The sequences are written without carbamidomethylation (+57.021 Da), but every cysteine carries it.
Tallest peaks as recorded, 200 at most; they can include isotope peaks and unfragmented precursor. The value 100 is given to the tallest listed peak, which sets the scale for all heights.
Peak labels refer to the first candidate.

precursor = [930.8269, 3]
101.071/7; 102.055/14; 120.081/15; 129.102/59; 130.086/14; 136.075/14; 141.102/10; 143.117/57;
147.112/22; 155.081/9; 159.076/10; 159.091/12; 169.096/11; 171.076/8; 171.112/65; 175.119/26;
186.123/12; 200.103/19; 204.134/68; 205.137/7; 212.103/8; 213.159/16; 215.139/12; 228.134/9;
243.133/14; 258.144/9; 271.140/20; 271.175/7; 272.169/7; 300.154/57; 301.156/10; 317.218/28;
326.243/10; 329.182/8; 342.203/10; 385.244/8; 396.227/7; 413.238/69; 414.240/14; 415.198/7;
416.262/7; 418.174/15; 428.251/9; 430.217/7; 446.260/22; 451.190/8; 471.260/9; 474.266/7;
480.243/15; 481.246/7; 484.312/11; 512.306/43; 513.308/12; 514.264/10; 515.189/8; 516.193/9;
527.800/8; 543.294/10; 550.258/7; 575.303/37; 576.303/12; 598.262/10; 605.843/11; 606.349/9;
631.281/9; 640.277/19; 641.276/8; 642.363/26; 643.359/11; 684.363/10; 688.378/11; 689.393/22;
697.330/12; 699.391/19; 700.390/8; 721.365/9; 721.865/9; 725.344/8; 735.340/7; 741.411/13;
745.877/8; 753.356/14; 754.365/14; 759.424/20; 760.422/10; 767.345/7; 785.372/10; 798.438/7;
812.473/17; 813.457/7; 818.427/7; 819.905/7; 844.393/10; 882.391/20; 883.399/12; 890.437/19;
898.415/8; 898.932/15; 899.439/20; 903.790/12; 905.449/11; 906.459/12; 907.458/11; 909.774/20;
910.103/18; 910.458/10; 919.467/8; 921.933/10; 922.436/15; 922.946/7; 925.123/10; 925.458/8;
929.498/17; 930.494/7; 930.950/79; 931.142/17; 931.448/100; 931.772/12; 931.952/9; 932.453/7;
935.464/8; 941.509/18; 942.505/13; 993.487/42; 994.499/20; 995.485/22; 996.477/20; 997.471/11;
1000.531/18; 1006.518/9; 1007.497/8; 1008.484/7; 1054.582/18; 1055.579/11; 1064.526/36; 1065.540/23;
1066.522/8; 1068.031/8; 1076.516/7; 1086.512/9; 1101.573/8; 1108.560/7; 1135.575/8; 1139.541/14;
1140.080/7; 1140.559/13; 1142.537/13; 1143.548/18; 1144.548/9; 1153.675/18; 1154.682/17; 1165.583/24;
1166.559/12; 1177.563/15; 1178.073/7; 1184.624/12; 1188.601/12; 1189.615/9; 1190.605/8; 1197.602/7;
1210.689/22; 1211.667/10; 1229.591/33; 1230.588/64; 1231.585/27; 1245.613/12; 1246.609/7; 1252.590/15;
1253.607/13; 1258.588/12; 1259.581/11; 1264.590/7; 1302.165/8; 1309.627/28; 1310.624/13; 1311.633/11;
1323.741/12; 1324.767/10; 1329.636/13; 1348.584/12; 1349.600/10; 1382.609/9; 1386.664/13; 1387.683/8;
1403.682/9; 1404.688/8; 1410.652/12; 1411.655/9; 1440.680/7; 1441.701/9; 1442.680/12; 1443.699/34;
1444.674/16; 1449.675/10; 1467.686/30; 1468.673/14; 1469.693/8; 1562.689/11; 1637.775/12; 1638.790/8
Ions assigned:
  102.055 imm E
  129.102 y1-H2O
  130.086 y1-NH3
  143.117 a2
  147.112 y1
  155.081 internal PG
  159.076 internal GT
  171.112 b2
  186.123 y2-H2O
  204.134 y2
  205.137 y2 isotope
  213.159 internal LV
  215.139 internal EL-CO
  228.134 internal GLG
  243.133 internal EL
  300.154 b3
  301.156 b3 isotope
  317.218 y3
  329.182 internal GLGT
  342.203 internal VEL
  385.244 a4
  413.238 b4
  414.240 b4 isotope
  415.198 internal PGM(+15.99)I
  428.251 y4-H2O
  446.260 y4
  471.260 b9²⁺
  484.312 a5
  512.306 b5
  513.308 b5 isotope
  514.264 internal PGM(+15.99)IV
  527.800 b10²⁺
  575.303 y5
  576.303 y5 isotope
  605.843 b12²⁺
  606.349 b12²⁺ isotope
  688.378 y6
  697.330 y14-NH3²⁺
  725.344 y15-H2O²⁺
  741.411 b15²⁺
  759.424 y7
  760.422 y7 isotope
  813.457 b17²⁺
  906.459 y8
  907.458 y8 isotope
  941.509 b9
  942.505 b9 isotope
  993.487 y9
  994.499 y9 isotope
  1000.531 y10-CH4SO
  1054.582 b10
  1055.579 b10 isotope
  1064.526 y10
  1101.573 y11-CH4SO
  1140.080 y23²⁺
  1153.675 b11
  1154.682 b11 isotope
  1165.583 y11
  1188.601 y12-CH4SO
  1210.689 b12
  1252.590 y12
  1302.165 y26-NH3²⁺
  1309.627 y13
  1310.624 y13 isotope
  1311.633 y13 2nd isotope
  1449.675 y15-H2O
  1467.686 y15
Match: AVELVKPGM(+15.99)IVGLGTGSTASM(+15.99)AIEELGK [99%]
Calculated monoisotopic mass: 2789.4555 Da; Backbone bonds with an ion: 22 of 27; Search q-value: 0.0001; Source protein: ribose-5-phosphate isomerase (AXG93_4332s1150, A0A176W2D7)

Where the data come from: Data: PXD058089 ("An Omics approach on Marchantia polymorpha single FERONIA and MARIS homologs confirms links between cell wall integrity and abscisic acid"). Species: Marchantia polymorpha. Proteolytic enzyme: trypsin. Recorded with HCD fragmentation (instrument: Q Exactive Plus).